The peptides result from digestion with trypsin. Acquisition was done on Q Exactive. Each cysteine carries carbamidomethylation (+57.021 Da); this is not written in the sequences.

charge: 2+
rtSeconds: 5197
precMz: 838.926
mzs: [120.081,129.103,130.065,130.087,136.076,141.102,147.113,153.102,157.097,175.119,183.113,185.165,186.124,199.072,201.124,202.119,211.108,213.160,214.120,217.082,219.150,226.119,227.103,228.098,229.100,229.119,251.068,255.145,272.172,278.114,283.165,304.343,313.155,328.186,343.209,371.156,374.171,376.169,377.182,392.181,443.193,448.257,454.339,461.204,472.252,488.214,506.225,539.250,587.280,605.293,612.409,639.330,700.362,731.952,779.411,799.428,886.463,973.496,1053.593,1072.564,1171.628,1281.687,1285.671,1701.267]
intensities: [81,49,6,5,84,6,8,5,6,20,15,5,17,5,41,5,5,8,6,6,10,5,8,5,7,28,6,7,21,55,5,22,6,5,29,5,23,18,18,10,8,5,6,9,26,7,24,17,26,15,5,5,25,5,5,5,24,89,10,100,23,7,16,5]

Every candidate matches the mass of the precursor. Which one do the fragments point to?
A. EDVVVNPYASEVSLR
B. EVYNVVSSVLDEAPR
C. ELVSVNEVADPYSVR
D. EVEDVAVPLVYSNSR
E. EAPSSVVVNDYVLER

B.

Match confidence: 99%
Peak identities: {"y(10)": 1072.56, "y(9)": 973.50, "imm. Y": 136.08, "internal YN": 278.11, "a(2)": 201.12, "y(3)": 343.21, "b(2)": 229.12, "y(4)": 472.25, "y(5)": 587.28, "y(6)": 700.36, "y(8)": 886.46, "b(4)": 506.23, "y(11)": 1171.63, "b(3)-H2O": 374.17, "y(2)": 272.17, "y(1)": 175.12, "internal VYN": 377.18, "internal NV-CO": 186.12, "y(12)": 1285.67, "b(5)": 605.29, "b(3)": 392.18, "internal VL": 213.16, "b(4)-H2O": 488.21, "y(2)-NH3": 255.15, "internal NV": 214.12, "internal VLD": 328.19, "internal VL-CO": 185.17, "b(2)-H2O": 211.11, "y(7)": 799.43}